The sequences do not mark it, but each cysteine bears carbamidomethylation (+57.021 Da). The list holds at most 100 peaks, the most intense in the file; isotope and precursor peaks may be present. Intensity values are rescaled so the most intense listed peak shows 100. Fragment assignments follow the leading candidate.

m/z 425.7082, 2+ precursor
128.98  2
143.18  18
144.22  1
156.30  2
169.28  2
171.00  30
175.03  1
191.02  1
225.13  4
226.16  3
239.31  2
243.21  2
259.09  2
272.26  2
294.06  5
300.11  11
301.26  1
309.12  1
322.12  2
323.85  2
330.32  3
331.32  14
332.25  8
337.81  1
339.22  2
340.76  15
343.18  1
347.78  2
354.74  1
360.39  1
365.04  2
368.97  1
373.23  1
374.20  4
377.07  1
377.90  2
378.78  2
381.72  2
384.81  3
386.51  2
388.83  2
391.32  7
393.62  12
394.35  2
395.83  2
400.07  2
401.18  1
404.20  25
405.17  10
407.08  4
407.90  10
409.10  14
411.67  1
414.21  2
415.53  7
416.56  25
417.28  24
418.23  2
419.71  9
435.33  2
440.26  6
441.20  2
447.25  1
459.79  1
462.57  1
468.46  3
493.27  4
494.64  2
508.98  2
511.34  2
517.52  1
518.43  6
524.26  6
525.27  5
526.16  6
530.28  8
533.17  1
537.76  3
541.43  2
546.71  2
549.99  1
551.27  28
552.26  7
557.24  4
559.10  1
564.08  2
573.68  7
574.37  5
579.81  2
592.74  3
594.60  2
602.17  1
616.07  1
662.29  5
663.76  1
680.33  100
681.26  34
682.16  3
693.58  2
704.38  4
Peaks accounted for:
| m/z | ion |
|---|---|
| 143.18 | a2 |
| 171.00 | b2 |
| 294.06 | y2 |
| 300.11 | b3 |
| 340.76 | y5^2+ |
| 404.20 | y3-18 |
| 416.56 | p-18^2+ |
| 551.27 | y4 |
| 552.26 | y4 isotope |
| 557.24 | b5 |
| 662.29 | y5-18 |
| 680.33 | y5 |
| 681.26 | y5 isotope |
| 704.38 | b6 |
Best match: GIEEQM(ox)K
Chance of being right: 0.85
Mods: oxidation on M6; Chemical formula: C34H59N9O14S; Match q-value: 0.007; Precursor neutral mass: 849.402 Da

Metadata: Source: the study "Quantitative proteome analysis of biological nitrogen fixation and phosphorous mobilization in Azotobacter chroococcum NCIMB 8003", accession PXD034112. Digestion protease: trypsin. Recorded with CID fragmentation (instrument: Orbitrap Fusion). The fragment scans are low resolution (about ±0.5 m/z).